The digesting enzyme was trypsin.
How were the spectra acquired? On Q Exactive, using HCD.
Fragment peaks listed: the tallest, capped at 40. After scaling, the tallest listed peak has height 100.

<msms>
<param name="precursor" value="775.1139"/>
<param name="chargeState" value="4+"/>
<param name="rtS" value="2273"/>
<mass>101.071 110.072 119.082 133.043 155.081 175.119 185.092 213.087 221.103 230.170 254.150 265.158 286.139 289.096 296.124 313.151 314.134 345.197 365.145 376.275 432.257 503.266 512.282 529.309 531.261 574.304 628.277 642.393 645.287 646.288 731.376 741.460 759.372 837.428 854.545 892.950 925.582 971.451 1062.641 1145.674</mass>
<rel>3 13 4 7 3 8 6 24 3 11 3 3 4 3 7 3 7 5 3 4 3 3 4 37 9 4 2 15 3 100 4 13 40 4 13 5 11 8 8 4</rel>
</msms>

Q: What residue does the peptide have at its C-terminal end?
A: Arginine, symbol R.

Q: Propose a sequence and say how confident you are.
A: [TMT6plex]-DGEDLPDTC[Carbamidomethyl]QSSC[Carbamidomethyl]GHM[Oxidation]HALVLPGVTR
Confidence in the match: 0.99
Other candidates: none

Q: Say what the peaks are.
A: 101.071 (Imm-Q); 110.072 (Imm-H); 133.043 (Imm-C(cam)); 155.081 (internal-PG); 175.119 (y1+); 185.092 (internal-PD-CO); 213.087 (internal-PD); 230.170 (whole tag); 254.150 (internal-PGV); 265.158 (y5++); 289.096 (internal-C[Carbamidomethyl]Q); 296.124 (internal-PDT-H2O); 314.134 (internal-PDT); 345.197 (b1+); 432.257 (y4+); 503.266 (a3+); 512.282 (y5-NH3+); 529.309 (y5+); 531.261 (b3+); 628.277 (b4-H2O+); 642.393 (y6+); 646.288 (b4+); 731.376 (a5+); 741.460 (y7+); 759.372 (b5+); 854.545 (y8+); 925.582 (y9+); 971.451 (b7+); 1062.641 (y10+); 1145.674 (y11-CH4SO+)

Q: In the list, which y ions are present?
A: y1, y4, y5, y6, y7, y8, y9 and y10.

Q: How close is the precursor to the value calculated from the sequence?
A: Referenced to the computed m/z of 775.1139, the error is 0.0 ppm.

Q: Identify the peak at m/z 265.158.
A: The peak at m/z 265.158 is assigned to y5++, which represents the last 5 residues (PGVTR), charge 2+.